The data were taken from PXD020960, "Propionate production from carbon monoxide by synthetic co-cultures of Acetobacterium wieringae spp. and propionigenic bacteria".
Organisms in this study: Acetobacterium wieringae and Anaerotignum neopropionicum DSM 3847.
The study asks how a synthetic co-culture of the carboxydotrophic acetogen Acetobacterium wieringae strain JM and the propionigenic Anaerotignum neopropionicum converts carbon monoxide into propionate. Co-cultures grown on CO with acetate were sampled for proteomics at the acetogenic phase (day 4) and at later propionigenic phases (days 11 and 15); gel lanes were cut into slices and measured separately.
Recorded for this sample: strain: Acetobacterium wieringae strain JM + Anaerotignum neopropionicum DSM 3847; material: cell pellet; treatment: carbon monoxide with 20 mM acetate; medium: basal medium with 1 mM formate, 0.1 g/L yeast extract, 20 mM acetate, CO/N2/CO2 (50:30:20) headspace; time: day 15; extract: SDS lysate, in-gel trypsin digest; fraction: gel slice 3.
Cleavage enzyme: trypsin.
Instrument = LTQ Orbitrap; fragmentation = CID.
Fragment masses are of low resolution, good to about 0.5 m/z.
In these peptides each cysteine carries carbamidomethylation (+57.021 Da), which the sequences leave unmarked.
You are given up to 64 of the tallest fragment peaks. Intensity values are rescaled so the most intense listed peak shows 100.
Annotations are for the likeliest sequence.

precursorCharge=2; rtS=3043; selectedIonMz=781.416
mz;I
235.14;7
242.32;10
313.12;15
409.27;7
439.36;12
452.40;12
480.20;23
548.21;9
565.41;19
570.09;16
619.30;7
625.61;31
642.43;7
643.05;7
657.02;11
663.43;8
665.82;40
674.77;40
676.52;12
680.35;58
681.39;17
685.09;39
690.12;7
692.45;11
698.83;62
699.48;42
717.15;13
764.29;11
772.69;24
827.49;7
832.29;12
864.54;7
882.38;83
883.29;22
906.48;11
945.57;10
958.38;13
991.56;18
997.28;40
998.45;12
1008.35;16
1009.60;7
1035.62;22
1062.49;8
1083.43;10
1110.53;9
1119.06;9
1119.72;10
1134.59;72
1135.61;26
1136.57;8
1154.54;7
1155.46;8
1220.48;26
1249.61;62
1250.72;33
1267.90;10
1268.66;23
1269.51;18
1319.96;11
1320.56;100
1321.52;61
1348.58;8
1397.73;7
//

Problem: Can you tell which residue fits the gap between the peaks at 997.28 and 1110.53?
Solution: The spacing comes out at 113.25. That corresponds to leucine or isoleucine (L/I), residue mass 113.08.

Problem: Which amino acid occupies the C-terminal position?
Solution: F = phenylalanine.

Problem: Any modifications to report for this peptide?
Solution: No, none.

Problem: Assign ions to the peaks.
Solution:
| m/z | ion |
|---|---|
| 313.12 | y2 |
| 882.38 | y7 |
| 997.28 | y8 |
| 1110.53 | y9 |
| 1320.56 | y11 |
| 452.40 | b4 |
| 565.41 | b5 |
| 680.35 | b6 |
| 906.48 | b8 |
| 1035.62 | b9 |
| 1134.59 | b10 |
| 1249.61 | b11 |
| 698.83 | b12 2+ |
| 548.21 | b5-NH3 |
| 663.43 | b6-NH3 |
| 772.69 | prec-H2O 2+ |
| 681.39 | b6 M+1 |
| 883.29 | y7 M+1 |
| 998.45 | y8 M+1 |
| 1135.61 | b10 M+1 |
| 1250.72 | b11 M+1 |
| 1321.52 | y11 M+1 |

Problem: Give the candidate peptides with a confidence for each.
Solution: LKPILDPEEVDFF
Match probability: 0.99